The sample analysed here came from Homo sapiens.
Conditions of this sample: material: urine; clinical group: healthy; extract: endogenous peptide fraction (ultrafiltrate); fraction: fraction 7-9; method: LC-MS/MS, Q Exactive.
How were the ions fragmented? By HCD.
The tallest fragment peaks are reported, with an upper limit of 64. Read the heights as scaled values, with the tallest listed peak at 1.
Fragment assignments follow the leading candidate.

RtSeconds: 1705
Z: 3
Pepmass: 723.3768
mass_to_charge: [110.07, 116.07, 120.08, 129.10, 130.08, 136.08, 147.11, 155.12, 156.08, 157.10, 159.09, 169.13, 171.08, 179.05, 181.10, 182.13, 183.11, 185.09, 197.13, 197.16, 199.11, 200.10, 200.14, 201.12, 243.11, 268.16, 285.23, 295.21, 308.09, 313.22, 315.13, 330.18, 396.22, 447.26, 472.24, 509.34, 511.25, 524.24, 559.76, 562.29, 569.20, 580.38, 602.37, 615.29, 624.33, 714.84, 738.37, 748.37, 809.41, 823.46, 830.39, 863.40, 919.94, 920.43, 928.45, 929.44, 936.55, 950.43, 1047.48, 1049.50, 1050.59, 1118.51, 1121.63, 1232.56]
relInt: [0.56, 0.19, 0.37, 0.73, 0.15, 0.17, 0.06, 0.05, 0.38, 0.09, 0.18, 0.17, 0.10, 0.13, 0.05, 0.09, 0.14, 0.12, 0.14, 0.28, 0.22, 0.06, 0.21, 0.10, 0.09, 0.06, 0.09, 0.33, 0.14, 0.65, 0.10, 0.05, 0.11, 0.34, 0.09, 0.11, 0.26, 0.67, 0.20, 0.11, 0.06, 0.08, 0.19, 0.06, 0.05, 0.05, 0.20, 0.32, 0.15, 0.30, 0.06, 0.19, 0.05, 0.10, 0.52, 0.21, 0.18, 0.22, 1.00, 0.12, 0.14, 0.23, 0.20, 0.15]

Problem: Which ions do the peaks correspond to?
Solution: y1+ +K (147.11) | y4+ +SRG (447.26) | y5+ +D (562.29) | y6+ +W (748.37) | y7+ +D (863.40) | y8+ +S (950.43) | y9+ +P (1047.48) | y9++ (524.24) | y10+ +A (1118.51) | y10++ (559.76) | y11+ +N (1232.56) | y15++ (830.39) | y17++ +PV (928.45) | b2+ +KA (200.14) | b3+ +I (313.22) | b5+ +PV (509.34) | b6+ +A (580.38) | b8+ +QD (823.46) | b9+ +L (936.55) | b10+ +N (1050.59) | b11+ +A (1121.63) | y1-H2O+ (129.10) | y1-NH3+ (130.08) | y17-NH3++ (919.94) | b2-H2O+ (182.13) | b2-NH3+ (183.11) | b3-H2O+ (295.21) | b4-NH3++ (197.13) | a3+ (285.23) | internal PS-CO (157.10) | internal PS (185.09) | internal AQ (200.10) | internal PVA (268.16) | internal AQD (315.13) | internal PVAQ (396.22) | internal PVAQD (511.25) | internal PVAQDL (624.33) | W immonium (159.09)

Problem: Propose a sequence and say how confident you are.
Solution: KAIPVAQDLNAPSDWDSRGK [high]

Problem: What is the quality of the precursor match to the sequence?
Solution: Calculation gives m/z 723.3747, hence an error of +2.9 ppm.

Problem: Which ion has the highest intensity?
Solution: Ion: y9+. m/z: 1047.48. Corresponds to the last 9 residues (PSDWDSRGK), charge 1+.

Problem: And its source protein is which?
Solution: Osteopontin (SPP1, P10451), residues 203 to 222.

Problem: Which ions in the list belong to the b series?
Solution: b2, b3, b5, b6, b8, b9, b10 and b11.